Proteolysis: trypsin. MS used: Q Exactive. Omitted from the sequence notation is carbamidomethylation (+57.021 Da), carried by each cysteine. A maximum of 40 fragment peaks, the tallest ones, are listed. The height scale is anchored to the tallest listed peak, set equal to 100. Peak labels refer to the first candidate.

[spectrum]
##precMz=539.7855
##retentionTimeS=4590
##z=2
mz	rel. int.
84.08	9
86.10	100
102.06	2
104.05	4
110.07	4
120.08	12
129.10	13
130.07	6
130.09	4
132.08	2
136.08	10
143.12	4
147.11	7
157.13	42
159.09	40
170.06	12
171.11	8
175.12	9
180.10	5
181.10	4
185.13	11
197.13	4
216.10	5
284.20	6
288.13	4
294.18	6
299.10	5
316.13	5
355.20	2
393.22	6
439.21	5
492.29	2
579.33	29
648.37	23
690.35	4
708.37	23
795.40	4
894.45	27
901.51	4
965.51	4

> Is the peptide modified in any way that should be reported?
None.

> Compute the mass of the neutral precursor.
Result 1077.556 Da; calc: (m/z − 1.00728) × 2.

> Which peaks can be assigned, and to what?
ion	m/z
y1+ +R	175.12
y3+ +AF	393.22
y4+ +V	492.29
y5+ +S	579.33
y6+ +E	708.37
y7+ +W	894.45
b2+ +AI	185.13
y7-NH3++	439.21
a2+	157.13
int VA-CO	143.12
int VA	171.11
int WE-CO	288.13
int WE	316.13
imm. L/I	86.10
imm. E	102.06
imm. F	120.08
imm. W	159.09

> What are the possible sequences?
AIWESVAFR - very strong

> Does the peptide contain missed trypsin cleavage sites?
There are none.

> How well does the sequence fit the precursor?
Using the theoretical m/z of 539.7876, one obtains an error of -4.0 ppm.